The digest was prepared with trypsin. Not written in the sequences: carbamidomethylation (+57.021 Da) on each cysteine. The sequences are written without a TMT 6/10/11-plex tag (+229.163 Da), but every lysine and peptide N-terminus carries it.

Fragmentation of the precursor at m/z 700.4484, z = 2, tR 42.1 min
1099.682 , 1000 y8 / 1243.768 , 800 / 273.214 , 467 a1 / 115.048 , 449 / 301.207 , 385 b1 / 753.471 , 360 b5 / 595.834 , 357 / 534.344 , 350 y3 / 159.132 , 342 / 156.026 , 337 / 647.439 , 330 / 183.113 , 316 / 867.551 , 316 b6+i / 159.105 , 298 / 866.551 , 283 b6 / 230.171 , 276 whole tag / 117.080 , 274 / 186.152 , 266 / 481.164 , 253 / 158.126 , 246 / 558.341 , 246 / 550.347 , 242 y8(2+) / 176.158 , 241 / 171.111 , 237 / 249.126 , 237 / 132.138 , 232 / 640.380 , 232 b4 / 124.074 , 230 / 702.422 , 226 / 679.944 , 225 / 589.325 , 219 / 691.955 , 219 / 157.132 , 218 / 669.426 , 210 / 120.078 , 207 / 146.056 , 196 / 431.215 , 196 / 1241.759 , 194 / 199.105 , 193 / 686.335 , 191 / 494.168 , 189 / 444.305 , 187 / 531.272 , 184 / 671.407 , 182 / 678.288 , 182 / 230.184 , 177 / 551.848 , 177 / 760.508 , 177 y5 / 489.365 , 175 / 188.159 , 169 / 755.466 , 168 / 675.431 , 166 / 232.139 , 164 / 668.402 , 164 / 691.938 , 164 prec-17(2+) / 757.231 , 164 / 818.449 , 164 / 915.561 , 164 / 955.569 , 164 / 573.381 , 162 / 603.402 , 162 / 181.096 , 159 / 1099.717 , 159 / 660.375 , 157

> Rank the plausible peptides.
APEILLGTK
Probability correct: 90%
Other candidates: none

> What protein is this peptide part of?
cyclin-dependent kinase (HaLaN_08419, A0A699YZ48, Haematococcus lacustris), residues 278 to 286.

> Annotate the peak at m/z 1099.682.
Identity of m/z 1099.682: y8 - the last 8 residues (PEILLGTK), charge 1+.